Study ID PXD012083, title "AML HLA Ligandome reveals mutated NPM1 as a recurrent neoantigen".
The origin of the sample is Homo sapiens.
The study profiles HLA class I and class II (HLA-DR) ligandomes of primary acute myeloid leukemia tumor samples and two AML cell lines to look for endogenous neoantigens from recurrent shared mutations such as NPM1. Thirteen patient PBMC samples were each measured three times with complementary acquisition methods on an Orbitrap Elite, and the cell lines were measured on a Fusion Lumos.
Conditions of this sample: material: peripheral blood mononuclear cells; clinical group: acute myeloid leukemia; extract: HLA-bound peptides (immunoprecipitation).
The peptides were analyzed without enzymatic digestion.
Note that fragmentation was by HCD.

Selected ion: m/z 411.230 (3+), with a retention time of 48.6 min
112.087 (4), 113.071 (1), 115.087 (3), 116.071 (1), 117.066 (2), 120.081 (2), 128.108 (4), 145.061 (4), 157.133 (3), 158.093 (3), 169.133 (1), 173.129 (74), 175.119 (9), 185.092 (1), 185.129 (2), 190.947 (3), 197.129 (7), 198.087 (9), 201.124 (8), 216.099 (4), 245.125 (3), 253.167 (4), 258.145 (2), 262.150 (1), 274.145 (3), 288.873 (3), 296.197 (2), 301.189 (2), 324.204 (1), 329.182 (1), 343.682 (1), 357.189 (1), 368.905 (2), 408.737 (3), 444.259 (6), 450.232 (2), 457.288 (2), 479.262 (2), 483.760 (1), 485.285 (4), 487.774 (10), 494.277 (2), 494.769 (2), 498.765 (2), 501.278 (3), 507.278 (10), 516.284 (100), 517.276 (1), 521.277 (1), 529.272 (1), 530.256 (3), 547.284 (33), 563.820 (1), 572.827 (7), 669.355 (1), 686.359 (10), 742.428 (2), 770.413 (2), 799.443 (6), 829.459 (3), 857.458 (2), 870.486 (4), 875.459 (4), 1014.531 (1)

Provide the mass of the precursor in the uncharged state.
Computed: 1230.668 Da. Method: (m/z − 1.00728) × 3.

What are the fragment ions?
175.119 [y1 +R] | 262.150 [y2 +S] | 450.232 [y4 +ST] | 547.284 [y5 +P] | 274.145 [y5 2+] | 408.737 [y7 2+ +LR] | 444.259 [y8 2+ +A] | 487.774 [y9 2+ +S] | 516.284 [y10 2+ +G] | 572.827 [y11 2+ +L] | 201.124 [b2 +SL] | 258.145 [b3 +G] | 158.093 [y1-NH3] | 245.125 [y2-NH3] | 529.272 [y5-H2O] | 530.256 [y5-NH3] | 686.359 [y6-NH3] | 343.682 [y6-NH3 2+] | 799.443 [y7-NH3] | 870.486 [y8-NH3] | 479.262 [y9-NH3 2+] | 1014.531 [y10-NH3] | 507.278 [y10-H2O 2+] | 563.820 [y11-H2O 2+] | 173.129 [a2] | 117.066 [GS-CO internal] | 145.061 [GS internal] | 157.133 [AL-CO internal] | 185.092 [PS internal] | 185.129 [AL internal] | 198.087 [GSA-H2O internal] | 216.099 [GSA internal] | 329.182 [LGSA internal] | 112.087 [immonium R-NH3]

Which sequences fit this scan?
SLGSALRPSTSR (prob. 99%)